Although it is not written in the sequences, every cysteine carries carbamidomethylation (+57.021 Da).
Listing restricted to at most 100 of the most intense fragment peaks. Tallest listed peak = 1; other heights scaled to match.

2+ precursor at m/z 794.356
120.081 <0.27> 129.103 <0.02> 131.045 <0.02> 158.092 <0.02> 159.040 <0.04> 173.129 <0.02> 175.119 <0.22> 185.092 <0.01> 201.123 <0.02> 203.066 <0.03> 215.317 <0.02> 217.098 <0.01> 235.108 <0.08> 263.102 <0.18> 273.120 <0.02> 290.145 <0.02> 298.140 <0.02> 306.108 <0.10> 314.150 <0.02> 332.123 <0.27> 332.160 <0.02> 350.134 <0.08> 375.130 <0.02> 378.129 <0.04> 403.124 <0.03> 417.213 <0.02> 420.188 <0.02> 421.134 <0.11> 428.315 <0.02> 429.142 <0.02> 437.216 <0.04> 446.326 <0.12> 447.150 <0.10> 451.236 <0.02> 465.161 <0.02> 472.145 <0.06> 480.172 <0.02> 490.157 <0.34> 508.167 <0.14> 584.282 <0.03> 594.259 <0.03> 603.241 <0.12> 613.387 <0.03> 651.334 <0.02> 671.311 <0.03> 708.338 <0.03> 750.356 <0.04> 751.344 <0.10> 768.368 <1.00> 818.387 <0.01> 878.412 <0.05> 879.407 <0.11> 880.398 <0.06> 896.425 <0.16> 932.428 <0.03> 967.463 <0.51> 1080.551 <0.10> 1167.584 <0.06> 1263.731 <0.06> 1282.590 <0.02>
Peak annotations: 120.081 is imm. F, 131.045 is a1, 158.092 is y1-NH3, 159.040 is b1, 173.129 is int(SL-CO), 175.119 is y1, 185.092 is int(PS), 201.123 is int(SL), 203.066 is int(DS), 217.098 is int(SF-H2O), 235.108 is int(SF), 263.102 is int(FD), 273.120 is y2-NH3, 290.145 is y2, 306.108 is b2, 314.150 is int(PSF-H2O), 332.123 is int(FDS-H2O), 332.160 is int(PSF), 350.134 is int(FDS), 403.124 is b3-H2O, 420.188 is y3-NH3, 421.134 is b3, 437.216 is y3, 480.172 is a4, 490.157 is b4-H2O, 508.167 is b4, 584.282 is y4, 594.259 is int(PSFFD), 603.241 is b5-H2O, 671.311 is y5, 750.356 is y6-H2O, 751.344 is y6-NH3, 768.368 is y6, 878.412 is y7-H2O, 879.407 is y7-NH3, 896.425 is y7, 967.463 is y8, 1080.551 is y9, 1167.584 is y10
What it could be:
1) (carb)-DFDSLAQPSFFDR: 90%
Elemental formula: C71H98N18O24; Calculated monoisotopic mass: 1586.7001 Da; Intensity explained: 86%; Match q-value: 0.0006; Protein: Collagen alpha-2(VI) chain (Col6a2, Q02788); Neutral mass: 1586.697 Da

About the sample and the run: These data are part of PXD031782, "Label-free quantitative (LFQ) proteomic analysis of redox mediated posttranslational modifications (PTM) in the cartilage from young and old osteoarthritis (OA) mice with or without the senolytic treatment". The analysed material came from Mus musculus. Conditions of this sample: strain: C57BL/6; material: knee joint cartilage; health: osteoarthritis (anterior cruciate ligament transection). Proteins were subjected to digestion with trypsin. These spectra were measured on Q Exactive HF.